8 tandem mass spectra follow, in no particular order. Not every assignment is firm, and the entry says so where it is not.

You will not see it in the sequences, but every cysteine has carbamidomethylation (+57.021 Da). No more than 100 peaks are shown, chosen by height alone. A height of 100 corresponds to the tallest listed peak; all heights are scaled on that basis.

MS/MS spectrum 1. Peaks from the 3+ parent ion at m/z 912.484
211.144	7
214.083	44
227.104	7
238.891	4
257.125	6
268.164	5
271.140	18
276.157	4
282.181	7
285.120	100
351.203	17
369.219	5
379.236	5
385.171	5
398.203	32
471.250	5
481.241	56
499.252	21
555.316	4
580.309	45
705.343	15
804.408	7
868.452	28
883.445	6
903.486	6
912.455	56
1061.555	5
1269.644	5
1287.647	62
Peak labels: {"276.157": "y2", "705.343": "y6", "804.408": "y7", "903.486": "y8", "1061.555": "y10", "1287.647": "y12", "214.083": "b2", "285.120": "b3", "398.203": "b4", "499.252": "b5", "868.452": "b9", "1269.644": "y12-H2O", "481.241": "b5-H2O", "580.309": "b6-H2O", "257.125": "a3", "211.144": "int(LP)", "227.104": "int(PE)", "271.140": "int(VGN)", "282.181": "int(PLA)", "385.171": "int(PEGT)"}
Shortlist:
1) [Formyl]-NAALTVGNVLPLASVPEGTVVSNVEEK: low, 40%
Measured neutral mass: 2734.430 Da

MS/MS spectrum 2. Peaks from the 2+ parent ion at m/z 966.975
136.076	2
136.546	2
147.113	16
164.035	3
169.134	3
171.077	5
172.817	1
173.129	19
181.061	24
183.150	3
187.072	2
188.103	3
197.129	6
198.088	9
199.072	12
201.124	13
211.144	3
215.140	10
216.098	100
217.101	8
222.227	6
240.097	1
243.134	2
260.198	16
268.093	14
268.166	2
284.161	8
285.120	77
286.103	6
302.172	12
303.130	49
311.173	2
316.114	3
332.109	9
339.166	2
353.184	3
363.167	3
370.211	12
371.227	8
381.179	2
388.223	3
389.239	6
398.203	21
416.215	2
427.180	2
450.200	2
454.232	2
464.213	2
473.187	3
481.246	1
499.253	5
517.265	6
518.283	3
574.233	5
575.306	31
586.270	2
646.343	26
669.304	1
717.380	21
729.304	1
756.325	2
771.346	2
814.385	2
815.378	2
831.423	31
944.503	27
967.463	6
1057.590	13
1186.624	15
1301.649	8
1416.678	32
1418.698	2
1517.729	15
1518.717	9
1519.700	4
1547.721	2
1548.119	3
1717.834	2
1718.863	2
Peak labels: {"147.113": "y1", "260.198": "y2", "389.239": "y3", "518.283": "y4", "575.306": "y5", "646.343": "y6", "717.380": "y7", "831.423": "y8", "944.503": "y9", "1057.590": "y10", "1186.624": "y11", "1301.649": "y12", "1416.678": "y13", "1517.729": "y14", "1717.834": "y16", "216.098": "b2", "303.130": "b3", "416.215": "b4", "517.265": "b5", "371.227": "y3-H2O", "198.088": "b2-H2O", "199.072": "b2-NH3", "285.120": "b3-H2O", "286.103": "b3-NH3", "398.203": "b4-H2O", "499.253": "b5-H2O", "729.304": "b7-H2O", "188.103": "a2", "173.129": "int(SL-CO)", "187.072": "int(GE)", "197.129": "int(LT-H2O)", "201.124": "int(SL)", "215.140": "int(LT)", "243.134": "int(EL)", "284.161": "int(SLT-H2O)", "302.172": "int(SLT)", "316.114": "int(GEE)", "332.109": "int(TN[Deamidated]D)", "370.211": "int(LNAA)", "473.187": "int(N[Deamidated]DEL)", "217.101": "b2 iso1"}
Shortlist:
1) SQSLTN[Deamidated]DELLNAAGEELK: very high, 99%
Measured neutral mass: 1931.935 Da

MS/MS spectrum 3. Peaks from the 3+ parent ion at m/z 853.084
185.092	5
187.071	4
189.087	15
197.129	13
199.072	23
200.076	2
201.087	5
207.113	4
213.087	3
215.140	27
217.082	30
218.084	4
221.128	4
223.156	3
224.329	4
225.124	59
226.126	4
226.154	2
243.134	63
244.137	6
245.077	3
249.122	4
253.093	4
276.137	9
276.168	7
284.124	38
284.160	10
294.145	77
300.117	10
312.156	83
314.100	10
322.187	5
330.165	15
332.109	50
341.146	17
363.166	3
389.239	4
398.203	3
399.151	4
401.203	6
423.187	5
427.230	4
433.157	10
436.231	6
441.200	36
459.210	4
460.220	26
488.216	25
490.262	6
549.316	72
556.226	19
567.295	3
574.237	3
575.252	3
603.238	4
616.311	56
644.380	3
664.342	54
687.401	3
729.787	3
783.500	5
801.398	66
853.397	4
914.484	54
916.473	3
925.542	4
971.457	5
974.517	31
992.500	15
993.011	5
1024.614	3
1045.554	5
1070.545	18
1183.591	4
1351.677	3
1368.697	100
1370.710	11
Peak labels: {"322.187": "y2", "436.231": "y3", "549.316": "y4", "664.342": "y5", "801.398": "y6", "401.203": "y6 2+", "914.484": "y7", "1368.697": "y12", "992.500": "y18 2+", "243.134": "b2", "330.165": "b3", "459.210": "b4", "574.237": "b5", "1351.677": "y12-NH3", "225.124": "b2-H2O", "312.156": "b3-H2O", "441.200": "b4-H2O", "556.226": "b5-H2O", "215.140": "a2", "185.092": "int(PS)", "187.071": "int(GE)", "189.087": "int(TS)", "199.072": "int(SE-H2O)", "213.087": "int(DP)", "217.082": "int(SE)", "226.154": "int(KP)", "245.077": "int(ED)", "253.093": "int(HD)", "276.168": "int(FK)", "284.124": "int(PGE)", "314.100": "int(SED-H2O)", "332.109": "int(SED)", "341.146": "int(PGEG)", "399.151": "int(EDPG)", "427.230": "int(KPSN)", "433.157": "int(TSED)", "488.216": "int(PGEGF)", "616.311": "int(PGEGFK)", "200.076": "int(SE-H2O) iso1", "218.084": "int(SE) iso1", "226.126": "b2-H2O iso1", "244.137": "b2 iso1", "993.011": "y18 2+ iso1"}
Shortlist:
1) [Formyl]-ITSEDPGEGFKPSNGVLHDLNFR: high, 85%
Measured neutral mass: 2556.230 Da

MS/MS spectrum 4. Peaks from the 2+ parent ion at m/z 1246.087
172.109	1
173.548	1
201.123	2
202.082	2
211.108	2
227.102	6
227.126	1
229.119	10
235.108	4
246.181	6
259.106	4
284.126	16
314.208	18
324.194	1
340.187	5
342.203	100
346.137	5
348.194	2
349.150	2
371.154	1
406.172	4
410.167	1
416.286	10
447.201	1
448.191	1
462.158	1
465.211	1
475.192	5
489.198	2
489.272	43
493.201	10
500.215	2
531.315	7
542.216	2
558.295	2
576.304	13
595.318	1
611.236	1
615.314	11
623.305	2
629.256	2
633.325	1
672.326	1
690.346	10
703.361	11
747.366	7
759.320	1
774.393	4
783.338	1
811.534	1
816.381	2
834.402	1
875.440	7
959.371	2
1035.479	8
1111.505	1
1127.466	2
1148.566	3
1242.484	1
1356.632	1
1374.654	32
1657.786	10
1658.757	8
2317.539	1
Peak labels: {"246.181": "y2", "416.286": "y4", "531.315": "y5", "703.361": "y7", "774.393": "y8", "875.440": "y9", "1035.479": "y10", "1148.566": "y11", "1374.654": "y13", "1657.786": "y16", "229.119": "b2", "342.203": "b3", "489.272": "b4", "576.304": "b5", "633.325": "b6", "690.346": "b7", "747.366": "b8", "834.402": "b9", "1356.632": "y13-H2O", "211.108": "b2-H2O", "324.194": "b3-H2O", "558.295": "b5-H2O", "615.314": "b6-H2O", "816.381": "b9-H2O", "201.123": "a2", "314.208": "a3", "202.082": "int(SGG)", "227.102": "int(EP)", "235.108": "int(FS)", "259.106": "int(SGGG)", "284.126": "int(PGE)", "340.187": "int(PEI)", "348.194": "int(IFS)", "349.150": "int(FSGG)", "371.154": "int(SPGE)", "500.215": "int(PEIC)", "623.305": "int(PGEPEI)"}
Shortlist:
1) [Formyl]-TVIFSGGGSPGEPEICTAGDDGLVK: high, 90%
Measured neutral mass: 2490.159 Da

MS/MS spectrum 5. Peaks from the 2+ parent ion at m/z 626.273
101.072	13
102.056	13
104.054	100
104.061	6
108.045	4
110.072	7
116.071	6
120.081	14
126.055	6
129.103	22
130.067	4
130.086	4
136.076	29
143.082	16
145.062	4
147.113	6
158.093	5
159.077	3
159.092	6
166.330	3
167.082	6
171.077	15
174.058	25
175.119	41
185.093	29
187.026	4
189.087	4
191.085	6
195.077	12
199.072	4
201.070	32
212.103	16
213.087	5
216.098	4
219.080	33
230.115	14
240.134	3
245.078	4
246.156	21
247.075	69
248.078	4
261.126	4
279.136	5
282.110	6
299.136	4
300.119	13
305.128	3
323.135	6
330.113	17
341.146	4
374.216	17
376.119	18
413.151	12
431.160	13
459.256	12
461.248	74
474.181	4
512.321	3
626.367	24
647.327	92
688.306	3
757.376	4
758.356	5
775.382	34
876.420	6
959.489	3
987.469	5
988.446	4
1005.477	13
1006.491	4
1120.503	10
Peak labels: {"175.119": "y1", "246.156": "y2", "374.216": "y3", "461.248": "y4", "647.327": "y5", "775.382": "y6", "1005.477": "y8", "1120.503": "y9", "247.075": "b2", "376.119": "b3", "158.093": "y1-NH3", "757.376": "y6-H2O", "758.356": "y6-NH3", "987.469": "y8-H2O", "988.446": "y8-NH3", "219.080": "a2", "212.103": "int(TQ-H2O)", "216.098": "int(SQ)", "230.115": "int(TQ)", "245.078": "int(DT[Formyl])", "474.181": "int(DT[Formyl]TQ)", "101.072": "imm. Q", "104.054": "imm. M", "159.092": "imm. W", "248.078": "b2 iso1"}
Shortlist:
1) MDT[Formyl]TQWSQAR: moderate, 80%
2) MDTT[Formyl]QWSQAR: very low, 10%
The doubt is over which residue is modified.
Measured neutral mass: 1250.531 Da

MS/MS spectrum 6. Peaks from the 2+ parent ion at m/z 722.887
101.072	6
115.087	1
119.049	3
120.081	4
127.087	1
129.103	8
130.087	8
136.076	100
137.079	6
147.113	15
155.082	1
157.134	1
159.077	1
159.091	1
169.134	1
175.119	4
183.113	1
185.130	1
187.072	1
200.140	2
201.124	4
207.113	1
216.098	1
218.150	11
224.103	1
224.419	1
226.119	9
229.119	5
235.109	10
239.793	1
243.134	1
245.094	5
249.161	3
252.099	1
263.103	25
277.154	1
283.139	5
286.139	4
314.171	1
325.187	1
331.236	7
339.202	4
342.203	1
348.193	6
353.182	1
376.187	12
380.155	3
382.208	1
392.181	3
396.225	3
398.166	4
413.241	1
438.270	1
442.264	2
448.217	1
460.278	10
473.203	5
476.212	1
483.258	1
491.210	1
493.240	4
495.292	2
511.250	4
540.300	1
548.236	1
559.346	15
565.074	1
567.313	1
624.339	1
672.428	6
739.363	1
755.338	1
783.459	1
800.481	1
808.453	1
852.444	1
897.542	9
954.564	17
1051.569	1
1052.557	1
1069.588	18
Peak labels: {"147.113": "y1", "218.150": "y2", "331.236": "y3", "460.278": "y4", "559.346": "y5", "672.428": "y6", "800.481": "y7", "897.542": "y8", "954.564": "y9", "1069.588": "y10", "263.103": "b2", "376.187": "b3", "491.210": "b4", "548.236": "b5", "129.103": "y1-H2O", "130.087": "y1-NH3", "200.140": "y2-H2O", "201.124": "y2-NH3", "442.264": "y4-H2O", "783.459": "y7-NH3", "1052.557": "y10-NH3", "245.094": "b2-H2O", "473.203": "b4-H2O", "755.338": "b7-H2O", "235.109": "a2", "348.193": "a3", "127.087": "int(GP-CO)", "155.082": "int(GP)", "157.134": "int(LA-CO)", "185.130": "int(LA)", "226.119": "int(PQ)", "229.119": "int(LD)", "243.134": "int(EL)", "249.161": "int(YL-CO)", "277.154": "int(YL)", "283.139": "int(GPQ)", "286.139": "int(LDG)", "314.171": "int(ELA)", "339.202": "int(PQI)", "342.203": "int(IVE)", "392.181": "int(YLD)", "396.225": "int(GPQI)", "398.166": "int(DGPQ)", "413.241": "int(VELA)", "438.270": "int(PQIV)", "567.313": "int(PQIVE)", "101.072": "imm. Q", "136.076": "imm. Y", "137.079": "imm. Y iso1"}
Shortlist:
1) [Formyl]-AYLDGPQIVELAK: high, 85%
Measured neutral mass: 1443.759 Da

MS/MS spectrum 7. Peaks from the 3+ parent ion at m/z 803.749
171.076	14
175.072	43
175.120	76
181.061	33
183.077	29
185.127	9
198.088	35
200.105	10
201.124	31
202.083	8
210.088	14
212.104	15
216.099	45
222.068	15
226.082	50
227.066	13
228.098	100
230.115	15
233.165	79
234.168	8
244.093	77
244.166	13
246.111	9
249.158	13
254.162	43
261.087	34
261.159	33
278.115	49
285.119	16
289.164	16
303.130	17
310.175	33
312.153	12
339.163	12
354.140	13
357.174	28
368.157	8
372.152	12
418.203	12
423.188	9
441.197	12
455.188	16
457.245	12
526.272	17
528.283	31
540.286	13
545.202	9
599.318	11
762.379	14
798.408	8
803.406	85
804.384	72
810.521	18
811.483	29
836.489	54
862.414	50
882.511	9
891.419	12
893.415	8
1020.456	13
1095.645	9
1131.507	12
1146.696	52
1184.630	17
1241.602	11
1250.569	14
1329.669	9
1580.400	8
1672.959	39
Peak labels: {"175.120": "y1", "810.521": "y7", "1146.696": "y11", "836.489": "y16 2+", "175.072": "b2", "246.111": "b3", "303.130": "b4", "228.098": "b3-H2O", "285.119": "b4-H2O", "372.152": "b5-H2O", "198.088": "int(SAG-H2O)", "216.099": "int(SAG)", "526.272": "int(PNASR)"}
Shortlist:
1) SSAGSTMDPNASRPPAAPAIQILR with an M+1 precursor: high, 90%
Measured neutral mass: 2408.225 Da (M+1 peak)

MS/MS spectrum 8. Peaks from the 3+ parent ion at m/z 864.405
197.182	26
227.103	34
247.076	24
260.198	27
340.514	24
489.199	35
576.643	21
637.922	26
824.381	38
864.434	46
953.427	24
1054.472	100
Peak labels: {"260.198": "y2", "824.381": "y8", "953.427": "y9", "1054.472": "y10", "247.076": "b2", "227.103": "int(PE)", "489.199": "int(DPEF)"}
Shortlist:
1) MDPEFDLEYIALVTEGM[Oxidation]SGSELK with an M+1 precursor: low, 60%
Measured neutral mass: 2590.193 Da (M+1 peak)

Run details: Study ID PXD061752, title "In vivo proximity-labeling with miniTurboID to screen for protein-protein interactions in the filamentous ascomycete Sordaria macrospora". The material is from Sordaria macrospora. Proteins were proteolysed with trypsin. Instrument for these spectra: Q Exactive HF. Fragment peaks have been charge-reduced to 1+ wherever their charge could be determined.